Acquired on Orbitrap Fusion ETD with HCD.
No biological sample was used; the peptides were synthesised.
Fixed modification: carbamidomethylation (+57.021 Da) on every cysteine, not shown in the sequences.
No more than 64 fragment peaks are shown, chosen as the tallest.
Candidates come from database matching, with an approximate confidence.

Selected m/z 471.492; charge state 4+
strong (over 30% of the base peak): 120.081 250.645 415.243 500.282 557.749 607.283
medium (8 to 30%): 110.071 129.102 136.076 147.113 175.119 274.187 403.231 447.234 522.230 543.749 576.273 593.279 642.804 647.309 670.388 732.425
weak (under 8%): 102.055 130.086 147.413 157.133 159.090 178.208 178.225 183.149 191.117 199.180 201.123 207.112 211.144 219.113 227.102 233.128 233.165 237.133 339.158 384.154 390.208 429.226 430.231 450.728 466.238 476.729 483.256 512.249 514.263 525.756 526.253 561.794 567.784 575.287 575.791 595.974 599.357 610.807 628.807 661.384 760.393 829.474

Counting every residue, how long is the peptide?
Number of residues: 16.

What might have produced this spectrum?
NKWAHVM[+15.9949]CAVAVPEVR (very high)

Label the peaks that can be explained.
[(175.119, "y1"), (274.187, "y2"), (403.231, "y3"), (500.282, "y4"), (250.645, "y4(2+)"), (599.357, "y5"), (670.388, "y6"), (429.226, "b3"), (522.230, "b8(2+)"), (557.749, "b9(2+)"), (607.283, "b10(2+)"), (642.804, "b11(2+)"), (483.256, "y4-NH3"), (227.102, "PE internal"), (237.133, "HV internal"), (102.055, "Imm-E"), (110.071, "Imm-H"), (159.090, "Imm-W")]